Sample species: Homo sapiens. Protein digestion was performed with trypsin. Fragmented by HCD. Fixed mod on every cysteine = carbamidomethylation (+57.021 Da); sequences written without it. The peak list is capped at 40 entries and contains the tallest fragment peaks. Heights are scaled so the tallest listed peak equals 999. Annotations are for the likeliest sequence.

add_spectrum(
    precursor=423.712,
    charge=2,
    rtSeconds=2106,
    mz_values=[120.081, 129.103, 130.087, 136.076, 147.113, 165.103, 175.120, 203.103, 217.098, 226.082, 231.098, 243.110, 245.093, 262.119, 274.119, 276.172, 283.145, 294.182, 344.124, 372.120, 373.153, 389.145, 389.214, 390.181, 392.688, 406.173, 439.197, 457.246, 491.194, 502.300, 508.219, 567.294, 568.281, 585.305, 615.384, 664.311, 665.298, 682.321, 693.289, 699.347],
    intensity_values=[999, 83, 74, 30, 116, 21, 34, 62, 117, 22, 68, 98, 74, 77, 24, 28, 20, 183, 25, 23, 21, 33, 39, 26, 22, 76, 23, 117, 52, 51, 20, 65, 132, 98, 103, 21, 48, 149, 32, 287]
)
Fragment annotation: [(147.11, "y1"), (294.18, "y2"), (457.25, "y3"), (585.31, "y4"), (699.35, "y5"), (262.12, "b2"), (390.18, "b3"), (129.10, "y1-H2O"), (130.09, "y1-NH3"), (276.17, "y2-H2O"), (567.29, "y4-H2O"), (568.28, "y4-NH3"), (682.32, "y5-NH3"), (245.09, "b2-NH3"), (373.15, "b3-NH3"), (243.11, "int NQ"), (406.17, "int NQY"), (439.20, "int QYF"), (120.08, "immonium F"), (136.08, "immonium Y")]
Putative peptide: FNQYFK (confidence 0.99)
Elemental formula: C42H55N9O10; Matched intensity: 77%; Observed mass: 845.409 Da; Order not shown by the fragments: none